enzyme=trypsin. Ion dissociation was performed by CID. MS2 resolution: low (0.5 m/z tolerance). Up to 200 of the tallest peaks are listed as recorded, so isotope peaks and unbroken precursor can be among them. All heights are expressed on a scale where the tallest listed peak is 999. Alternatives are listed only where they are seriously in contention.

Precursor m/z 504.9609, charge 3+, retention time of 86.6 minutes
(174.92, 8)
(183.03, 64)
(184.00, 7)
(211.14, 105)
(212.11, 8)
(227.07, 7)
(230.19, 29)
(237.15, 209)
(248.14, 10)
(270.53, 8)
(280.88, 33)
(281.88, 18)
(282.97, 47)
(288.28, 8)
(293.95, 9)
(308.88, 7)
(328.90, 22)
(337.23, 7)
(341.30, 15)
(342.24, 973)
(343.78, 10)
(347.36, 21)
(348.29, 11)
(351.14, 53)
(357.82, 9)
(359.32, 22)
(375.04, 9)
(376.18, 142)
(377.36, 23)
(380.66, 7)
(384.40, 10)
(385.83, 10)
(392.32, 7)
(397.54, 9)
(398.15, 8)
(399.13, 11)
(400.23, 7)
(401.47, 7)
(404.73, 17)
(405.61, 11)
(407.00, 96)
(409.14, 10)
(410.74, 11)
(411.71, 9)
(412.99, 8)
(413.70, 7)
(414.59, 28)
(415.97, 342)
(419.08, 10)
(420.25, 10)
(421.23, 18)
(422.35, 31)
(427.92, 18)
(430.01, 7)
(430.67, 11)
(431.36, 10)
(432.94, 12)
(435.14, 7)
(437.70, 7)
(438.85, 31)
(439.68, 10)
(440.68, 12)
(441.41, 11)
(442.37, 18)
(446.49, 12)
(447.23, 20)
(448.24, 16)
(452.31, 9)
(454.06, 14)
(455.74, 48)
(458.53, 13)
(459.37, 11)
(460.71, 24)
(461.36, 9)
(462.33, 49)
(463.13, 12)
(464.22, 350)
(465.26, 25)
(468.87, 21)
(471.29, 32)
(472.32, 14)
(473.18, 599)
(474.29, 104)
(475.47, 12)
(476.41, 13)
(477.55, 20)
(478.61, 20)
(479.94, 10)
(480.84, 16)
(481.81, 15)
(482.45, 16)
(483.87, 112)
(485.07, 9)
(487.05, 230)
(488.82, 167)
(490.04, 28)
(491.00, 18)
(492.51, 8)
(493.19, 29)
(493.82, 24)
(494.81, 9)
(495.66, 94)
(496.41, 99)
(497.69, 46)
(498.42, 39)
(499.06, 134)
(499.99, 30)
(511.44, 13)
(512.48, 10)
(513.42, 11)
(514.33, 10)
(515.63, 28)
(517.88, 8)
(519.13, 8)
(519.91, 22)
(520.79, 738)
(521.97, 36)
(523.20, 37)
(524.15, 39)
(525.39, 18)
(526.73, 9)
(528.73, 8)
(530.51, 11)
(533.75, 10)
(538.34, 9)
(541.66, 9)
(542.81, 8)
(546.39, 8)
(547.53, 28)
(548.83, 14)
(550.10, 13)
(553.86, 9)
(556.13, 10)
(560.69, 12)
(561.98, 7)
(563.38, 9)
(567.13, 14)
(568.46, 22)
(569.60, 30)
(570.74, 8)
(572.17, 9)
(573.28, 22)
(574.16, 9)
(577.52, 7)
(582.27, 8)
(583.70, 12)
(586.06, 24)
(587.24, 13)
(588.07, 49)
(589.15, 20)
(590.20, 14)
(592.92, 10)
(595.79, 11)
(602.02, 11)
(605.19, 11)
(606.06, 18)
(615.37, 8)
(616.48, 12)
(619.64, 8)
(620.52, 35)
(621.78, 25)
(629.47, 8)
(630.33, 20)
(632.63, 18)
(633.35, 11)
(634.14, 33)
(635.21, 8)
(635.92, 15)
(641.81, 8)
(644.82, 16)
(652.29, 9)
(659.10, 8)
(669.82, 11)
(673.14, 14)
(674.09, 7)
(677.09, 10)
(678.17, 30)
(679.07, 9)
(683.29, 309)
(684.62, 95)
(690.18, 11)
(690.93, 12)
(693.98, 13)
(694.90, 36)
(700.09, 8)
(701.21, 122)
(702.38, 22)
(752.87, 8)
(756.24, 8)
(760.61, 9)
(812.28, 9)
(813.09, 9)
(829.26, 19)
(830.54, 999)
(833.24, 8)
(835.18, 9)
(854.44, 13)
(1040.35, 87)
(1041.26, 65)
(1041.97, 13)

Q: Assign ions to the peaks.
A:
mz,ion
342.24,y4^2+
520.79,b7^2+
473.18,y2
464.22,b6^2+
415.97,b5^2+
683.29,y4
237.15,y2^2+
376.18,y1
499.06,parent-18^3+
701.21,b4
474.29,y2 isotope
1040.35,b7
1041.26,b7 isotope
351.14,b4^2+
588.07,b3
377.36,y1 isotope
702.38,b4 isotope
589.15,b3 isotope

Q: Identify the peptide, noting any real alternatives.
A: (tmt)-DENLEPLPK(tmt) - 99%

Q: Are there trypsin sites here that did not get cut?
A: None.

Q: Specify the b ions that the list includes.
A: b3, b4, b5, b6 and b7.

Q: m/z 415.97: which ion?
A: The identity of the m/z 415.97 peak is b5^2+: the first 5 residues (DENLE), charge 2+.